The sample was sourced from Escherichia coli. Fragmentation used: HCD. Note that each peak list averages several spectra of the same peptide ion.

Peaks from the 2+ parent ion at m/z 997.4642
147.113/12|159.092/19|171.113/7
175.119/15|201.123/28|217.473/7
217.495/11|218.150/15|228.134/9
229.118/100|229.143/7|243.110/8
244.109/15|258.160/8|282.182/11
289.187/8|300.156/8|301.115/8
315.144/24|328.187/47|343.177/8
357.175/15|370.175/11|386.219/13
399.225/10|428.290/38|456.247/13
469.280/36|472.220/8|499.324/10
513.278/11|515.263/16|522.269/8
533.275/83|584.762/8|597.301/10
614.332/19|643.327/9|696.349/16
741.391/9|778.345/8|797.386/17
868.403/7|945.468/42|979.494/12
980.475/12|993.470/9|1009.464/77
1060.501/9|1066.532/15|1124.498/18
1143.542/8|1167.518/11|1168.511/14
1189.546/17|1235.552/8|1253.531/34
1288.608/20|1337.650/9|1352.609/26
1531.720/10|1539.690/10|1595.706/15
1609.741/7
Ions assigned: 147.11 y1 +K; 218.15 y2 +A; 289.19 y3 +A; 533.28 y5 +PM[+15.9949]; 797.39 y7 +TY; 1009.46 y9 +PD; 1124.50 y10 +D; 1253.53 y11 +E; 1352.61 y12 +V; 1595.71 y14 +GW; 229.12 b2 +VE; 328.19 b3 +V; 399.23 b4 +A; 456.25 b5 +G; 741.39 b7 +WV; 469.28 y5-CH4SO; 945.47 y9-CH4SO; 1060.50 y10-CH4SO; 1189.55 y11-CH4SO; 1288.61 y12-CH4SO; 1531.72 y14-CH4SO; 201.12 a2; 171.11 internal VA; 228.13 internal VAG; 244.11 internal GW; 300.16 internal EVA; 315.14 internal AGW; 343.18 internal GWV; 357.18 internal EVAG; 472.22 internal GWVE; 159.09 imm(W)
Putative peptide: VEVAGWVEDPDTYPM[+15.9949]AAK (70%); alternatively VEVAGWVEDPN[+0.9840]TYPM[+15.9949]AAK (20%)